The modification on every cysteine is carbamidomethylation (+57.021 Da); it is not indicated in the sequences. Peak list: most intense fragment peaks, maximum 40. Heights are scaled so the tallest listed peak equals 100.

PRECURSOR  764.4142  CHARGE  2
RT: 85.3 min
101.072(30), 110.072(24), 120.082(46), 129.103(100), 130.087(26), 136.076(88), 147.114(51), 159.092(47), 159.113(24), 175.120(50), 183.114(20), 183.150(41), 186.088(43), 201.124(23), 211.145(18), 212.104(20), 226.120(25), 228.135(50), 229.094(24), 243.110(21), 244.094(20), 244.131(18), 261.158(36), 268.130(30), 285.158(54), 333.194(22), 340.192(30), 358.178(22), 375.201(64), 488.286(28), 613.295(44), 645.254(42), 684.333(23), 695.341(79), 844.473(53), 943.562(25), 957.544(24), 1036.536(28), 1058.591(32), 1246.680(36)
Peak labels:
- 147.114: y1 +K
- 261.158: y2 +N
- 375.201: y3 +N
- 488.286: y4 +I
- 957.544: y8
- 1058.591: y9 +T
- 228.135: b2 +IN
- 129.103: y1-H2O
- 130.087: y1-NH3
- 244.131: y2-NH3
- 358.178: y3-NH3
- 101.072: immonium Q
Peptide: INNQTIDQLINNK, almost certain
PTMs: none
Error: +5.6 ppm
Backbone bonds with an ion: 7 of 12
From protein: Homoaconitase, mitochondrial (LYS4, Q5A644)
Residues: 271-283
Observed mass: 1526.814 Da
Order taken from the database: I1-N2, N3-Q4, I6-L9

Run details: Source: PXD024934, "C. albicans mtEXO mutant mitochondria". The origin of the sample is Candida albicans. The sample: material: isolated mitochondria; extract: FASP trypsin digest. Enzyme used for proteolysis: trypsin. The spectra come from LTQ Orbitrap Elite, and fragmentation was by HCD.